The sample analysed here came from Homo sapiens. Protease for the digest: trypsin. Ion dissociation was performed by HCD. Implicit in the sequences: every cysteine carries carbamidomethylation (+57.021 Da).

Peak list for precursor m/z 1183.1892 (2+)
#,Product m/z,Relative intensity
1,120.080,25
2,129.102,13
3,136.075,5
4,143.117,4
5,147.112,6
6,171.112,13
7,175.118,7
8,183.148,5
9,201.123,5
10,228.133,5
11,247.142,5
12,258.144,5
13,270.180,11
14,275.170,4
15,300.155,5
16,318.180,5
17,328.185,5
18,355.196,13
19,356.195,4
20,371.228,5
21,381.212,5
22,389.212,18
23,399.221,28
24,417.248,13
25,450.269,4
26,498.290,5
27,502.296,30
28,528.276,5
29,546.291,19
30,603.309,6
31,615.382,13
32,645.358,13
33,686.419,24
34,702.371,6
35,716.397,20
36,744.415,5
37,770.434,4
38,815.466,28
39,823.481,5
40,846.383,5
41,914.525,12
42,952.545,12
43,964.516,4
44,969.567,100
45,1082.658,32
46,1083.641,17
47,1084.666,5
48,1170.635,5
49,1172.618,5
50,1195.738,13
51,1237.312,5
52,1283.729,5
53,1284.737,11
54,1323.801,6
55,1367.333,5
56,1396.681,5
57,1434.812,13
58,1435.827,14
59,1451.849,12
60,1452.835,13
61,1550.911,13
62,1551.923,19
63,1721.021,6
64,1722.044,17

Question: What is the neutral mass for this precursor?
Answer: The expression (m/z − 1.00728) × 2 evaluates to 2364.364 Da.

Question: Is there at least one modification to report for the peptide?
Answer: Negative.

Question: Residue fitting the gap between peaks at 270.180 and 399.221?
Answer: Taking the difference yields 129.041, in agreement with glutamate (E), residue mass 129.043.

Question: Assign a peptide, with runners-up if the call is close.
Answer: VAVEVFGLVQQLLPSVAILNQK
Confidence in the match: 0.99

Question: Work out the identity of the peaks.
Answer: y1 (147.112), y2 (275.170), y3 (389.212), y4 (502.296), y5 (615.382), y6 (686.419), y9 (969.567), y10 (1082.658), y11 (1195.738), y12 (1323.801), y13 (1451.849), y14 (1550.911), y16 (1721.021), b2 (171.112), b3 (270.180), b4 (399.221), b5 (498.290), b6 (645.358), b7 (702.371), b8 (815.466), b9 (914.525), b11 (1170.635), b12 (1283.729), y1-H2O (129.102), y2-NH3 (258.144), y9-NH3 (952.545), y13-NH3 (1434.812), b4-H2O (381.212), a2 (143.117), a4 (371.228), internal-VQ (228.133), internal-VF (247.142), internal-AVE (300.155), internal-FGL (318.180), internal-VEV (328.185), internal-PSVA (355.196), internal-VFGL (417.248), imm(F) (120.080), y13-NH3 iso1 (1435.827), y14 iso1 (1551.923)

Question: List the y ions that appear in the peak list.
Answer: y1, y2, y3, y4, y5, y6, y9, y10, y11, y12, y13, y14 and y16.